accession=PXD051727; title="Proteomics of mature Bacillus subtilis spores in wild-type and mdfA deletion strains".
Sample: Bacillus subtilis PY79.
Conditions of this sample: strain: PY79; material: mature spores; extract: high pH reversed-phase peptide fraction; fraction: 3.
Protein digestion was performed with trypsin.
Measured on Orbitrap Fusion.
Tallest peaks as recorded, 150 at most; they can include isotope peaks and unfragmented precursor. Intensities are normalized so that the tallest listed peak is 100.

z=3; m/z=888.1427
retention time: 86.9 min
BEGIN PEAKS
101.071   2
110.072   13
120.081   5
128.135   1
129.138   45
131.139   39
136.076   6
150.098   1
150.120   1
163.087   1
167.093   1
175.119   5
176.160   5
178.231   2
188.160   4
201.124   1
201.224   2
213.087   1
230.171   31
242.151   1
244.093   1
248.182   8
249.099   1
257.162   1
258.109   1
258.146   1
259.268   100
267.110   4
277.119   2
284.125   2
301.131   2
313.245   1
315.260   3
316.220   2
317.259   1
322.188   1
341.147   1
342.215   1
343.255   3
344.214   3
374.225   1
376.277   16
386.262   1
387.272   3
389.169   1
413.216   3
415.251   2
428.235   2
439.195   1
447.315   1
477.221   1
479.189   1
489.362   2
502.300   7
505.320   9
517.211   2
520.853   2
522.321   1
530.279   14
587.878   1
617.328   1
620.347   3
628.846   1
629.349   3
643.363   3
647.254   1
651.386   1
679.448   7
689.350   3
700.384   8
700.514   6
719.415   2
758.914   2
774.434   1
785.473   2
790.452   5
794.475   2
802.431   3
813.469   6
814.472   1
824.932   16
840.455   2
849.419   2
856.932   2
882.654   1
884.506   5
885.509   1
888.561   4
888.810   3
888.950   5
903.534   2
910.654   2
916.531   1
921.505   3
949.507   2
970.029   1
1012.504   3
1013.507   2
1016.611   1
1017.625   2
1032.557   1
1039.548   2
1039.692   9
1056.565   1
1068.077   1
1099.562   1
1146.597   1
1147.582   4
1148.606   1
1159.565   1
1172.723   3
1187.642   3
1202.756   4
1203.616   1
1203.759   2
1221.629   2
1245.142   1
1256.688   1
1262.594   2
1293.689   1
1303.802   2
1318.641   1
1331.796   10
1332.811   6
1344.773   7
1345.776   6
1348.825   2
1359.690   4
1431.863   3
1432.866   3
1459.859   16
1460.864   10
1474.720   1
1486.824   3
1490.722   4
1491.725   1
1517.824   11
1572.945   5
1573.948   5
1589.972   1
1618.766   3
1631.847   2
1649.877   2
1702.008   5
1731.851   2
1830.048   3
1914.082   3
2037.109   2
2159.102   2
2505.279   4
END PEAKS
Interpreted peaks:
ion	m/z
y1 +K(tmt)	376.277
y2 +E	505.320
y3 +D	620.347
y4 +V	719.415
y5 +A	790.452
y6 +I	903.534
y8 +RL	1172.723
y10 +GD	1344.773
y12 2+ +GD	758.914
y13 +D	1631.847
b1 +(tmt)-N	344.214
b2 +A	415.251
b3 +D	530.279
b4 +L	643.363
b5 +G	700.384
b6 +L	813.469
b7 +A	884.506
b9 +FD	1146.597
b10 +G	1203.616
b11 +D	1318.641
a1	316.220
a6	785.473
int GLA	242.151
imm(F)	120.081
intact tag	230.171
reporter ion	128.135
reporter ion	129.138
reporter ion	131.139
b6 13C	814.472
b7 13C	885.509
y10 13C	1345.776
Candidate: (tmt)-NADLGLAFDGDGDRLIAVDEK(tmt)
Probability correct: 50%
Close rivals: (tmt)-NADIGLAFDGDGDRLIAVDEK(tmt), 50%
Neutral mass: 2661.406 Da